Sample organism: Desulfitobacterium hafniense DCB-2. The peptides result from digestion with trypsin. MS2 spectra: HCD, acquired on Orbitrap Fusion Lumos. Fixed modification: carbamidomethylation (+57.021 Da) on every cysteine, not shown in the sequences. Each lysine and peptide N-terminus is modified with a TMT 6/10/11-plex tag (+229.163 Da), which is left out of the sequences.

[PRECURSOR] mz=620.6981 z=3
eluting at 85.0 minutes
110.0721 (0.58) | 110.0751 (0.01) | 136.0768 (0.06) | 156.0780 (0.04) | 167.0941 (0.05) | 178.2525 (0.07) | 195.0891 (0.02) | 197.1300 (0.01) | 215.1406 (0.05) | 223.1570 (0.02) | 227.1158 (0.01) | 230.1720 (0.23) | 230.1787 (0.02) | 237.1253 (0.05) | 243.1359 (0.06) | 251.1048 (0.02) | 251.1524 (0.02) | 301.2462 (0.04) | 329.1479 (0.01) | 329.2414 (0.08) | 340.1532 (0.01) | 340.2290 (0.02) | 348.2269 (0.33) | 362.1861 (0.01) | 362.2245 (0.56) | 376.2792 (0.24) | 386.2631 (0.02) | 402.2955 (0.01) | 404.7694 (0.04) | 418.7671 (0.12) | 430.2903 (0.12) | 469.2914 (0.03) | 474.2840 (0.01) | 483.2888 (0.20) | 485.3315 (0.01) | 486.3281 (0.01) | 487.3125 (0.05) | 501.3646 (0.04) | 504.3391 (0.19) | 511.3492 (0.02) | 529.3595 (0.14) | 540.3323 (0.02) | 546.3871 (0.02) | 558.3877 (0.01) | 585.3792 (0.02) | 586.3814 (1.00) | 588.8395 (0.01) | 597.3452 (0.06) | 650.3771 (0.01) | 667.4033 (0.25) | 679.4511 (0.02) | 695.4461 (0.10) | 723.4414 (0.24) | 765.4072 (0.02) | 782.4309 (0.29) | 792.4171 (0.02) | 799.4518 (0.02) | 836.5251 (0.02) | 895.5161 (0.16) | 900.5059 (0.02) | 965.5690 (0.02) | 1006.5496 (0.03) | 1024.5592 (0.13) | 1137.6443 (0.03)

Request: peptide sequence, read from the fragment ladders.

From precursor m/z 620.6981 and charge 3+, the neutral mass comes to 1859.072 Da.

Reading the y ions from the C-terminus, with water plus a proton (19.018) as the start:
y1 376.2792: +357.2614 = K(+229.16)
y2 504.3391: +128.0599 = Q
y3 667.4033: +163.0642 = Y
y4 782.4309: +115.0276 = D
y5 895.5161: +113.0852 = L/I
y6 1024.5592: +129.0431 = E
y7 1137.6443: +113.0851 = L/I
Last y ion to MH+: 722.44 = unidentified residues

b series, N-terminal residue first, counted from a proton (1.007):
b1 329.2414: +328.2341 = V with the terminal +229.16
b2 430.2903: +101.0489 = T
b3 529.3595: +99.0692 = V
b4 586.3814: +57.0219 = G
b5 723.4414: +137.0600 = H
b6 836.5251: +113.0837 = L/I
b7 965.5690: +129.0439 = E

Matched to VTVGHLEIDYQK, 1859.056 Da calc. Telling L from I takes more than these masses.

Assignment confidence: 99%
Ion assignments: 110.07: imm(H) | 136.08: imm(Y) | 167.09: int(GH-28) | 195.09: int(GH) | 215.14: int(LE-28) | 223.16: int(HL-28) | 230.17: tag ion | 243.14: int(LE) | 251.15: int(HL) | 301.25: a1 | 329.24: b1 | 362.22: b5^2 | 376.28: y1 | 402.30: a2 | 418.77: b6^2 | 430.29: b2 | 474.28: b7-18^2 | 483.29: b7^2 | 486.33: y2-18 | 487.31: y2-17 | 501.36: a3 | 504.34: y2 | 511.35: b3-18 | 529.36: b3 | 558.39: a4 | 586.38: b4 | 597.35: b9^2 | 650.38: y3-17 | 667.40: y3 | 695.45: a5 | 723.44: b5 | 765.41: y4-17 | 782.43: y4 | 836.53: b6 | 895.52: y5 | 965.57: b7 | 1006.55: y6-18 | 1024.56: y6 | 1137.64: y7